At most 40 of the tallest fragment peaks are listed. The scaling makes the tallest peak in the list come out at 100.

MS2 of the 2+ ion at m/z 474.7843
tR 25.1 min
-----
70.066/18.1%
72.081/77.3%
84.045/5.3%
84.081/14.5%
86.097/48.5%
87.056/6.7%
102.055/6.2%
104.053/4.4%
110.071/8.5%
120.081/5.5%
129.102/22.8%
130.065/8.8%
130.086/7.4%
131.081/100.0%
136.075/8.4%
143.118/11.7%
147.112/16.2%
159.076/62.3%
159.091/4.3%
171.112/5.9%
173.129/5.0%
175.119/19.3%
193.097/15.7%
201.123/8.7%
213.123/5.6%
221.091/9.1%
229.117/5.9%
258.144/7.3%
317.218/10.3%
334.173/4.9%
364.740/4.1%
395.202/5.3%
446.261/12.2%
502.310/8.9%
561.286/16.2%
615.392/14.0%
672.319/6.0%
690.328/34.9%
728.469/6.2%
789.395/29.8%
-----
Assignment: GYILQAKR (98%)
Elemental formula: C43H73N13O11; Theoretical neutral mass: 947.5553 Da; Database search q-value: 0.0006; From protein: Glutamate--cysteine ligase regulatory subunit (GCLM, P48507); Precursor neutral mass: 947.554 Da
Fragment matches: y1+ (175.119), y4+ (502.310), y5+ (615.392), y6+ (728.469), y6++ (364.740), b2+ (221.091), b3+ (334.173), a2+ (193.097), imm Q-NH3 (84.045), imm K-NH3 (84.081), imm L/I (86.097), imm Y (136.075)
Probably mixed in: SAVEDEGLK, 2+, precursor 474.24. Ions: y1+ (147.112), b2+ (159.076), b3+ (258.144), y3+ (317.218), y4+ (446.261), y5+ (561.286), y6+ (690.328), y7+ (789.395)

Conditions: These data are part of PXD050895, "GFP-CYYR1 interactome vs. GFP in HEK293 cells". Sample source (organism): Homo sapiens. Sample details: strain: HEK293; material: cell lysate; extract: GFP-Trap affinity pull-down. The proteins had been digested by trypsin. For these measurements the instrument was Q Exactive HF-X and fragmentation was done by HCD.